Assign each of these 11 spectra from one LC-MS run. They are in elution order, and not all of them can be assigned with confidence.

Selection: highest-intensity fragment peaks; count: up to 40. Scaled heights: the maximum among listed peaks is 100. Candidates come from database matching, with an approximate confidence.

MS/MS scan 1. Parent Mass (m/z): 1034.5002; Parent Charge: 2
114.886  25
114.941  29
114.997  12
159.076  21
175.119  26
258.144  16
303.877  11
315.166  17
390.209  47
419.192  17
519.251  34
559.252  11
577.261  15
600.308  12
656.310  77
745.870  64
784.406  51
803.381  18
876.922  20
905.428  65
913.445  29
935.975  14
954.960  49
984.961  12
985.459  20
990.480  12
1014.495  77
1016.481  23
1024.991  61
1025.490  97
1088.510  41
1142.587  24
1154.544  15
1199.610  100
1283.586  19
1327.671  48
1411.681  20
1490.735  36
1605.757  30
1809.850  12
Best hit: SAVGFDYQGKTEKHESQR via the M+1 peak [99%]
Molecular formula: C88H135N27O31
Calculated mass: 2065.9817 Da
Share of listed intensity explained: 86%
From protein: Src substrate cortactin (CTTN, Q14247)
Precursor neutral mass: 2066.986 Da (M+1 peak)
Explained peaks:
* 159.08 = b2
* 175.12 = y1
* 258.14 = b3
* 315.17 = b4
* 390.21 = y3
* 419.19 = VGFD internal
* 519.25 = y4
* 559.25 = b6-H2O
* 577.26 = b6
* 600.31 = y10^2+
* 656.31 = y5
* 745.87 = y12^2+
* 784.41 = y6
* 803.38 = y13^2+
* 876.92 = y14^2+
* 905.43 = y15^2+
* 913.45 = y7
* 954.96 = y16^2+
* 990.48 = y17^2+
* 1014.50 = y8
* 1024.99 = p-H2O^2+
* 1025.49 = p-NH3^2+
* 1142.59 = y9
* 1154.54 = b11
* 1199.61 = y10
* 1283.59 = b12
* 1327.67 = y11
* 1411.68 = b13
* 1490.74 = y12
* 1605.76 = y13
* 1809.85 = y15

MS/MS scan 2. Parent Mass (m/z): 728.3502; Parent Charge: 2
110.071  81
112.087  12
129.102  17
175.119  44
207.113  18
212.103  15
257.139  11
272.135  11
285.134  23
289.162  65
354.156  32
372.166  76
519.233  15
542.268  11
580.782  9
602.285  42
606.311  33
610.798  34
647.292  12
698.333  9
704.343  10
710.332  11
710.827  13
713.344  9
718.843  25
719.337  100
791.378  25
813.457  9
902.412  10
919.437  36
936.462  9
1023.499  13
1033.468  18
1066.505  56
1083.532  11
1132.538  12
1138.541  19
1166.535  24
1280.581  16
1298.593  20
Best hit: SFHFQSFRENR via the M+1 peak [99%]
Molecular formula: C65H91N21O18
Calculated mass: 1453.6851 Da
Share of listed intensity explained: 81%
From protein: Ankyrin-1 (ANK1, P16157)
Precursor neutral mass: 1454.686 Da (M+1 peak)
Explained peaks:
* 110.07 = imm H
* 112.09 = imm R-NH3
* 175.12 = y1
* 207.11 = a2
* 257.14 = FH-CO internal
* 272.14 = y2-NH3
* 285.13 = FH internal
* 289.16 = y2
* 354.16 = b3-H2O
* 372.17 = b3
* 519.23 = b4
* 542.27 = y8^2+
* 602.29 = y9-NH3^2+
* 610.80 = y9^2+
* 647.29 = b5
* 704.34 = y5-NH3
* 718.84 = p-H2O^2+
* 719.34 = p-NH3^2+
* 791.38 = y6-NH3
* 919.44 = y7-NH3
* 936.46 = y7
* 1066.51 = y8-NH3
* 1083.53 = y8
* 1138.54 = a9
* 1166.54 = b9
* 1280.58 = b10

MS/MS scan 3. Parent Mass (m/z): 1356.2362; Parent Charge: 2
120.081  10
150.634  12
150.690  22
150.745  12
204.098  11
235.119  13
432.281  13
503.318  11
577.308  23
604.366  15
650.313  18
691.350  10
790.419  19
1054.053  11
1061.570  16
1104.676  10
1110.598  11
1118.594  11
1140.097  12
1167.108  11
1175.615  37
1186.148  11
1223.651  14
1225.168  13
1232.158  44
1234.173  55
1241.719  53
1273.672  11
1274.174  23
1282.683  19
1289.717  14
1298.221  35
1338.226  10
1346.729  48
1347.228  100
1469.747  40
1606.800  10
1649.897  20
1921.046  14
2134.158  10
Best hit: DKPHVNVGTIGHVDHGKTTLTAAITK via the M+1 peak [99%]
Molecular formula: C118H196N36O37
Calculated mass: 2709.4562 Da
Share of listed intensity explained: 85%
From protein: Elongation factor Tu, mitochondrial (TUFM, P49411)
Precursor neutral mass: 2710.458 Da (M+1 peak)
Explained peaks:
* 235.12 = PH internal
* 432.28 = y4
* 503.32 = y5
* 577.31 = b5
* 604.37 = y6
* 691.35 = b6
* 790.42 = b7
* 1054.05 = b20^2+
* 1061.57 = b10
* 1118.59 = b11
* 1140.10 = b22^2+
* 1167.11 = b23-NH3^2+
* 1175.62 = b23^2+
* 1223.65 = b24-NH3^2+
* 1225.17 = y24-H2O^2+
* 1232.16 = b24^2+
* 1234.17 = y24^2+
* 1241.72 = y12
* 1273.67 = b25-H2O^2+
* 1274.17 = b25-NH3^2+
* 1282.68 = b25^2+
* 1289.72 = y25-NH3^2+
* 1298.22 = y25^2+
* 1346.73 = p-H2O^2+
* 1347.23 = p-NH3^2+
* 1469.75 = b14
* 1606.80 = b15
* 1649.90 = y16
* 1921.05 = y19
* 2134.16 = y21

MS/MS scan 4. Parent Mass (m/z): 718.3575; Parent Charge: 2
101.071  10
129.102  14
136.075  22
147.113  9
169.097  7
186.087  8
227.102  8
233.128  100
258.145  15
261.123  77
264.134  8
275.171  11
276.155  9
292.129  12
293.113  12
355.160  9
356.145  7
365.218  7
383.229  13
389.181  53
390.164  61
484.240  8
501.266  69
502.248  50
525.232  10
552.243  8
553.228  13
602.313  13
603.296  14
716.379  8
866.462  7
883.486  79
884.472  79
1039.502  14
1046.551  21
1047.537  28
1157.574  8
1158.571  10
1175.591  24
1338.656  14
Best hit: PYQYPALTPEQ(deam)K [85%] or PYQ(deam)YPALTPEQK [10%]
Molecular formula: C67H98N14O21
Calculated mass: 1434.7031 Da
Share of listed intensity explained: 66%
From protein: Fructose-bisphosphate aldolase A (ALDOA, P04075)
Precursor neutral mass: 1434.700 Da
Explained peaks for the first candidate:
* 101.07 = imm Q
* 129.10 = y1-H2O
* 136.08 = imm Y
* 147.11 = y1
* 169.10 = PA internal
* 227.10 = PE internal
* 233.13 = a2
* 258.15 = y2-H2O
* 261.12 = b2
* 264.13 = YQ-CO internal
* 276.16 = y2
* 292.13 = YQ internal
* 356.15 = PEQ(deam) internal
* 383.23 = PALT internal
* 389.18 = b3
* 484.24 = y4-H2O
* 502.25 = y4
* 552.24 = b4
* 603.30 = y5
* 716.38 = y6
* 866.46 = y8-H2O
* 884.47 = y8
* 1047.54 = y9
* 1157.57 = y10-H2O
* 1158.57 = y10-NH3
* 1175.59 = y10
* 1338.66 = y11

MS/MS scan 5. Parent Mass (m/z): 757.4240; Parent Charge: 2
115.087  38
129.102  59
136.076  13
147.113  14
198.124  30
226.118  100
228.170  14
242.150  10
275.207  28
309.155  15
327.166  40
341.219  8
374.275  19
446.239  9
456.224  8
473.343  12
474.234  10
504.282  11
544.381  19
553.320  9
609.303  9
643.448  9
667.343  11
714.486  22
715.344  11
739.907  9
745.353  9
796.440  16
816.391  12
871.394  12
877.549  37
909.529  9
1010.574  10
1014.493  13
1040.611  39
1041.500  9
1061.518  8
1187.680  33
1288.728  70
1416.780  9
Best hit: PQTFYYAVAVVKK [99%]
Molecular formula: C74H112N16O18
Calculated mass: 1512.8341 Da
Share of listed intensity explained: 79%
From protein: Serotransferrin (TF, P02787)
Precursor neutral mass: 1512.833 Da
Explained peaks:
* 129.10 = y1-H2O
* 136.08 = imm Y
* 147.11 = y1
* 198.12 = a2
* 226.12 = b2
* 228.17 = VK internal
* 242.15 = AVA internal
* 275.21 = y2
* 309.16 = b3-H2O
* 327.17 = b3
* 341.22 = AVAV internal
* 374.28 = y3
* 446.24 = a4
* 456.22 = b4-H2O
* 473.34 = y4
* 474.23 = b4
* 544.38 = y5
* 643.45 = y6
* 714.49 = y7
* 871.39 = b7
* 877.55 = y8
* 1040.61 = y9
* 1041.50 = b9
* 1187.68 = y10
* 1288.73 = y11
* 1416.78 = y12

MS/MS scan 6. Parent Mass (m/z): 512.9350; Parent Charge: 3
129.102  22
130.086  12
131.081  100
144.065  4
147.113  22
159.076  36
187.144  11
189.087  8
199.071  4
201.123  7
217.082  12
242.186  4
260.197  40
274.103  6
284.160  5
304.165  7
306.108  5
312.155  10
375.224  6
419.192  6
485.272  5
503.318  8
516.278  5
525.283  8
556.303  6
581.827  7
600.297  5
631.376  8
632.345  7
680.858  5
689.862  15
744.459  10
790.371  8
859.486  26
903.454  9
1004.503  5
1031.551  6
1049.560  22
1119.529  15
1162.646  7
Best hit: SADTLW(kyn)DIQKDLK [90%]
Molecular formula: C67H109N17O24
Calculated mass: 1535.7831 Da
Share of listed intensity explained: 83%
From protein: L-lactate dehydrogenase B chain (LDHB, P07195)
Precursor neutral mass: 1535.783 Da
Explained peaks:
* 129.10 = y1-H2O
* 130.09 = y1-NH3
* 131.08 = a2
* 147.11 = y1
* 159.08 = b2
* 189.09 = DT-CO internal
* 199.07 = DT-H2O internal
* 217.08 = DT internal
* 242.19 = y2-H2O
* 260.20 = y2
* 274.10 = b3
* 304.17 = LW(kyn) internal
* 306.11 = W(kyn)D internal
* 375.22 = y3
* 419.19 = LW(kyn)D internal
* 485.27 = DIQK internal
* 503.32 = y4
* 516.28 = y8-H2O^2+
* 525.28 = y8^2+
* 581.83 = y9^2+
* 631.38 = y5
* 632.35 = y10^2+
* 680.86 = y11-H2O^2+
* 689.86 = y11^2+
* 744.46 = y6
* 859.49 = y7
* 1031.55 = y8-H2O
* 1049.56 = y8
* 1162.65 = y9

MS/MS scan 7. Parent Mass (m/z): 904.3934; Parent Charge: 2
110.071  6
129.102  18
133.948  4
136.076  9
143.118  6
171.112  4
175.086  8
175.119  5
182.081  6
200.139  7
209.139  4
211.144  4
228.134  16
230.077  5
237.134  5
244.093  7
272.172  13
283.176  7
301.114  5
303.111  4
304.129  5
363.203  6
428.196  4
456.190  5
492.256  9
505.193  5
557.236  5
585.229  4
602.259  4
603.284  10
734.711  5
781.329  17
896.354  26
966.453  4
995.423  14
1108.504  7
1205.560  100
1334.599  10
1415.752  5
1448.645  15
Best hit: AKYPDYEVTW(ox)ANDGY [35%]
Precursor neutral mass: 1806.772 Da
Explained peaks:
* 136.08 = imm Y
* 182.08 = y1
* 200.14 = b2
* 363.20 = b3
* 966.45 = b8

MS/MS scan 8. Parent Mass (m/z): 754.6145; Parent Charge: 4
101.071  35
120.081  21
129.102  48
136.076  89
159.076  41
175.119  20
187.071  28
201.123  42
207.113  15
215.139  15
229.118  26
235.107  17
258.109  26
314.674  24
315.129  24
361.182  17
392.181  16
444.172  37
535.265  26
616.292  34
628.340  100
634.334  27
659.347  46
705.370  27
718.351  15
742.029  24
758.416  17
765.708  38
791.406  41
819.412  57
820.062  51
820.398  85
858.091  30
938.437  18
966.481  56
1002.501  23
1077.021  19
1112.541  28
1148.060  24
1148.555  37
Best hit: DAQELYAAGENRLGTDESKFNAVLC(cam)SR via the M+1 peak [99%]
Molecular formula: C126H200N38O46S
Calculated mass: 3013.4200 Da
Share of listed intensity explained: 64%
From protein: Annexin A11 (ANXA11, P50995)
Precursor neutral mass: 3014.429 Da (M+1 peak)
Explained peaks:
* 101.07 = imm Q
* 120.08 = imm F
* 136.08 = imm Y
* 159.08 = a2
* 175.12 = y1
* 187.07 = b2
* 207.11 = YA-CO internal
* 235.11 = YA internal
* 258.11 = QE internal
* 315.13 = b3
* 444.17 = b4
* 535.27 = y4
* 634.33 = y5
* 705.37 = y6
* 718.35 = y19^3+
* 742.03 = y20^3+
* 765.71 = y21^3+
* 819.41 = y7
* 820.06 = y22^3+
* 820.40 = y22^3+ M+1
* 966.48 = y8
* 1077.02 = y19^2+
* 1112.54 = y20^2+
* 1148.06 = y21^2+
* 1148.56 = y21^2+ M+1

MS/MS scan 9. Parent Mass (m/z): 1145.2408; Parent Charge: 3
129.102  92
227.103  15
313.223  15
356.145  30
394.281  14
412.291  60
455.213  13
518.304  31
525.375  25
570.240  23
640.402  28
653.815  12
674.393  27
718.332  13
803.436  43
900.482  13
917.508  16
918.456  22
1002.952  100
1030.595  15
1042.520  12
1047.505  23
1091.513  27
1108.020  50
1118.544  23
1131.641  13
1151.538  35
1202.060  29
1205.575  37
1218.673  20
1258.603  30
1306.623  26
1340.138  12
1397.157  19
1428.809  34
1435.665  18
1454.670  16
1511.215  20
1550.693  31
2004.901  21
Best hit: ALKVLDNYLTSPLPEEVDETSAEDEGVSQRK via the M+1 peak [99%]
Molecular formula: C147H238N38O56
Calculated mass: 3431.6944 Da
Share of listed intensity explained: 96%
From protein: Chloride intracellular channel protein 1 (CLIC1, O00299)
Precursor neutral mass: 3432.701 Da (M+1 peak)
Explained peaks:
* 129.10 = y1-H2O
* 227.10 = PE internal
* 313.22 = b3
* 356.15 = PEE internal
* 394.28 = b4-H2O
* 412.29 = b4
* 455.21 = PEEV internal
* 518.30 = y4
* 525.38 = b5
* 570.24 = PEEVD internal
* 640.40 = b6
* 653.82 = y12^2+
* 674.39 = y6
* 718.33 = y13^2+
* 803.44 = y7
* 900.48 = b8-NH3
* 917.51 = b8
* 918.46 = y8
* 1002.95 = y18^2+
* 1030.60 = b9
* 1047.51 = y9
* 1108.02 = y20^2+
* 1118.54 = y10
* 1131.64 = b10
* 1151.54 = y21^2+
* 1202.06 = y22^2+
* 1205.58 = y11
* 1218.67 = b11
* 1258.60 = y23^2+
* 1306.62 = y12
* 1340.14 = y24^2+
* 1397.16 = y25^2+
* 1428.81 = b13
* 1435.67 = y13
* 1454.67 = y26^2+
* 1511.22 = y27^2+
* 1550.69 = y14
* 2004.90 = y18

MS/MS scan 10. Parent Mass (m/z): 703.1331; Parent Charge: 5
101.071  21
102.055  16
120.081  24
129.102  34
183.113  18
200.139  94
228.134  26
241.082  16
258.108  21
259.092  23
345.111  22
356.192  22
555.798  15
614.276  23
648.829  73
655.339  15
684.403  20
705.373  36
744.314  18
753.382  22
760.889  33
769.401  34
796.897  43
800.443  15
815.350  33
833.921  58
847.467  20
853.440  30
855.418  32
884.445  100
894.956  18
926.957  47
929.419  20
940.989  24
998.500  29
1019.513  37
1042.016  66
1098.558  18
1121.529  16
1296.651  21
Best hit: AEGSDVANAVLDGADC(cam)IM(ox)LSGETAKGDYPLEAVR via the M+1 peak [90%]
Molecular formula: C146H236N40O56S2
Calculated mass: 3509.6290 Da
Share of listed intensity explained: 28%
From protein: Pyruvate kinase PKM (PKM, P14618)
Precursor neutral mass: 3510.629 Da (M+1 peak)
Explained peaks:
* 102.06 = imm E
* 258.11 = b3
* 356.19 = VANA internal
* 684.40 = y6
* 744.31 = b8
* 753.38 = y14^2+
* 796.90 = y15^2+
* 815.35 = b9
* 847.47 = y7
* 853.44 = y16^2+
* 894.96 = y17-CH4SO^2+
* 926.96 = y17^2+
* 1019.51 = y9

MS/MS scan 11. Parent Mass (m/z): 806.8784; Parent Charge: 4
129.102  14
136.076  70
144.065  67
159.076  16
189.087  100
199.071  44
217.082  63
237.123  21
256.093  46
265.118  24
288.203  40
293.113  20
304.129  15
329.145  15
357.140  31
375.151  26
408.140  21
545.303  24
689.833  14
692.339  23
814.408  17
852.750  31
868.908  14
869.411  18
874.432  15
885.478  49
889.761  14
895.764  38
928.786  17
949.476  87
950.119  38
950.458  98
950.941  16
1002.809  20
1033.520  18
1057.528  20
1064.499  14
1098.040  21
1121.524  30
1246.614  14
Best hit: DTGTYEDFVEGLRVFDKEGN(deam)GTVM(ox)GAELR via the M+2 peak [90%]
Molecular formula: C138H212N36O51S
Calculated mass: 3221.4823 Da
Share of listed intensity explained: 83%
From protein: Myosin light chain 3 (MYL3, P08590)
Precursor neutral mass: 3223.484 Da (M+2 peak)
Explained peaks:
* 136.08 = imm Y
* 159.08 = TG internal
* 189.09 = a2
* 199.07 = b2-H2O
* 217.08 = b2
* 237.12 = TY-CO internal
* 256.09 = b3-H2O
* 265.12 = TY internal
* 288.20 = y2
* 293.11 = YE internal
* 357.14 = b4-H2O
* 375.15 = b4
* 408.14 = YED internal
* 545.30 = y5
* 689.83 = y13^2+
* 692.34 = y6
* 814.41 = y22^3+
* 852.75 = y23^3+
* 885.48 = y9-CH4SO
* 895.76 = y24^3+
* 949.48 = y9
* 950.12 = y25^3+
* 950.46 = y25^3+ M+1
* 1002.81 = y27^3+
* 1033.52 = y19^2+
* 1057.53 = y11-CH4SO
* 1064.50 = y10
* 1098.04 = y20^2+
* 1121.52 = y11

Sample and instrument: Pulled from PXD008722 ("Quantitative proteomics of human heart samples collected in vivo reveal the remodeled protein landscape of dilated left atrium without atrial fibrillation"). Material from Homo sapiens was analysed. Tissue homogenized, TCA precipitated, reduced/alkylated, Lys-C/trypsin in-solution digest, C18 SepPak desalting, high-pH reversed-phase prefractionation into 12 fractions; nano-LC C18 1 h gradient, Q Exactive HF, positive ESI, data-dependent Top12 HCD. Experimental condition: material: right atrium biopsy; clinical group: mitral valve regurgitation; fraction: 1. For digestion, trypsin was used. Ion dissociation was performed by HCD.